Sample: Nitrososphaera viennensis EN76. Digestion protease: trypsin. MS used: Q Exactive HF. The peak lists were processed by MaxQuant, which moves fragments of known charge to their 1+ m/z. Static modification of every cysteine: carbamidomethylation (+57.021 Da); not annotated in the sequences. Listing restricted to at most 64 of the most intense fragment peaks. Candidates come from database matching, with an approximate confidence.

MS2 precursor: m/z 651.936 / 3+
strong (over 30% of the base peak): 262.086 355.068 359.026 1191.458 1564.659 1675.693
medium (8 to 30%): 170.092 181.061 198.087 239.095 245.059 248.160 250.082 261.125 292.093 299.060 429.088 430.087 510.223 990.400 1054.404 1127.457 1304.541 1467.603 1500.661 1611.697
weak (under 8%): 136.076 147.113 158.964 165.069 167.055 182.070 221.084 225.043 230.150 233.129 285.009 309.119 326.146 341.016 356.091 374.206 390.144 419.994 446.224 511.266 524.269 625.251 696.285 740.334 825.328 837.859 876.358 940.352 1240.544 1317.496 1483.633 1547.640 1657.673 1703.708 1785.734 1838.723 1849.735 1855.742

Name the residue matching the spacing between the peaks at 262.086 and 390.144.
With a residue mass of 128.059, glutamine (Q) matches the gap of 128.058.

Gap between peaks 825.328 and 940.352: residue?
gap=115.024; residue=aspartate (D); residue mass=115.027

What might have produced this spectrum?
NM(ox)QPYIHNDEADM(ox)DTK [99%]

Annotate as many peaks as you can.
136.08 -> Imm-Y, 147.11 -> y1, 198.09 -> b2-CH4SO, 230.15 -> y2-H2O, 233.13 -> int. PY-CO, 245.06 -> b2-NH3, 248.16 -> y2, 261.13 -> int. PY, 262.09 -> b2, 326.15 -> b3-CH4SO, 374.21 -> int. PYI, 390.14 -> b3, 446.22 -> y4-CH4SO, 510.22 -> y4, 511.27 -> int. PYIH, 625.25 -> y5, 696.29 -> y6, 740.33 -> int. PYIHND, 825.33 -> y7, 837.86 -> y14-H2O++, 876.36 -> y8-CH4SO, 940.35 -> y8, 990.40 -> y9-CH4SO, 1054.40 -> y9, 1127.46 -> y10-CH4SO, 1191.46 -> y10, 1240.54 -> y11-CH4SO, 1304.54 -> y11, 1467.60 -> y12, 1500.66 -> y13-CH4SO, 1547.64 -> y13-NH3, 1564.66 -> y13, 1675.69 -> y14-NH3